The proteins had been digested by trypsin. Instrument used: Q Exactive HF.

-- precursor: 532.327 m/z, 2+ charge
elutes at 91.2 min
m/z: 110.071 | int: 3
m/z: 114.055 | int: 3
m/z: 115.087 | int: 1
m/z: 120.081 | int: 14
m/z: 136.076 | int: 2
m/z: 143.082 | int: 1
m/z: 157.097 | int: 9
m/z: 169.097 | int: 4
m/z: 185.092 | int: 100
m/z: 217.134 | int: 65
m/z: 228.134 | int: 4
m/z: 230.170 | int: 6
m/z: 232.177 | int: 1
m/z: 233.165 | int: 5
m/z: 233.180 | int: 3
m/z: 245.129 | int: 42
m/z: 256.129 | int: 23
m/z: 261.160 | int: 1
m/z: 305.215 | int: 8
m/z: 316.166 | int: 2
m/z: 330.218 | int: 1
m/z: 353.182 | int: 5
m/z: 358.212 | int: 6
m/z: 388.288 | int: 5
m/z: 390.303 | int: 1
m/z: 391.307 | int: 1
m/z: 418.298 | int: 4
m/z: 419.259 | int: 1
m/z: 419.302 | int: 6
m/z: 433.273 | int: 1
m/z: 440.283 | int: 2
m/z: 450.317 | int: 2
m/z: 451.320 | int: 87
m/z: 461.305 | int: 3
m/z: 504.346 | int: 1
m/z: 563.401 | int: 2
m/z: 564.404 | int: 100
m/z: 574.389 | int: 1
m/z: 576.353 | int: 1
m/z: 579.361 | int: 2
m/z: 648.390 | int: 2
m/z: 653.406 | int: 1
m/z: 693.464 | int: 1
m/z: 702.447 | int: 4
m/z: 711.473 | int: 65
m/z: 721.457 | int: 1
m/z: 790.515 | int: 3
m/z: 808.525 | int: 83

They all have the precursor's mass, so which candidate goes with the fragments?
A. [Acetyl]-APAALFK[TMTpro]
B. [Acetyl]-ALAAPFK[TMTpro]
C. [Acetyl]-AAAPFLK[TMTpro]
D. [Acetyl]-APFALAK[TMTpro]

Best fit: C

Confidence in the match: 0.99
Peak assignments:
* 114.055 = b1
* 115.087 = internal-AA-CO
* 120.081 = imm. F
* 143.082 = internal-AA
* 157.097 = a2
* 169.097 = internal-AP
* 185.092 = b2
* 217.134 = internal-PF-CO
* 228.134 = a3
* 233.165 = internal-FL-CO
* 245.129 = internal-PF
* 256.129 = b3
* 261.160 = internal-FL
* 305.215 = tag ion
* 316.166 = internal-APF
* 353.182 = b4
* 358.212 = internal-PFL
* 440.283 = y5++
* 451.320 = y1
* 564.404 = y2
* 693.464 = y3-H2O
* 711.473 = y3
* 790.515 = y4-H2O
* 808.525 = y4